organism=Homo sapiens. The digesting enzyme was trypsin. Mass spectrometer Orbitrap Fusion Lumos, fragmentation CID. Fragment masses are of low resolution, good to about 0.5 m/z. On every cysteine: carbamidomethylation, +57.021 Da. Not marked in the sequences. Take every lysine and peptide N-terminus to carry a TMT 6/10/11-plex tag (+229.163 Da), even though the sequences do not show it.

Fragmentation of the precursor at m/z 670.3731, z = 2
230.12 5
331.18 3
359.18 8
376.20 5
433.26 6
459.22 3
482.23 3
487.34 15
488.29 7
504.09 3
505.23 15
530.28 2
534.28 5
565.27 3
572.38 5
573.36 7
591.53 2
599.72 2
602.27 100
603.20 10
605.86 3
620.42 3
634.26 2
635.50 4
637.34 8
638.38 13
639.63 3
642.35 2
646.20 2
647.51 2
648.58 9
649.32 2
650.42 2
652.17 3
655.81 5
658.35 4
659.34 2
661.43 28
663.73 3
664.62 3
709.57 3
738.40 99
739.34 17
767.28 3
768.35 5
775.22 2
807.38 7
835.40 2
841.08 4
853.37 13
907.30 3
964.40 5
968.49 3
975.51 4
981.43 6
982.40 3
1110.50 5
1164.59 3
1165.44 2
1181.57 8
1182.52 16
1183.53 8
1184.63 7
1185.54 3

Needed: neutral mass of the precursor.
1338.732 Da, calculated as (m/z − 1.00728) × 2.

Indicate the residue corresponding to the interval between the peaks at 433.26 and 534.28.
gap=101.02; residue=threonine (T); residue mass=101.05

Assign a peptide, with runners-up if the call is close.
1) EQDGFTGK | 0.99

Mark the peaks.
y1 376.20, y2 433.26, y3 534.28, y5 738.40, y6 853.37, y7 981.43, b1 359.18, b2 487.34, b3 602.27, b7 964.40, y6-H2O 835.40, b4-NH3 642.35, a1 331.18, a2 459.22, prec-H2O^2 661.43, b2 iso1 488.29, b3 iso1 603.20, y5 iso1 739.34, y7 iso1 982.40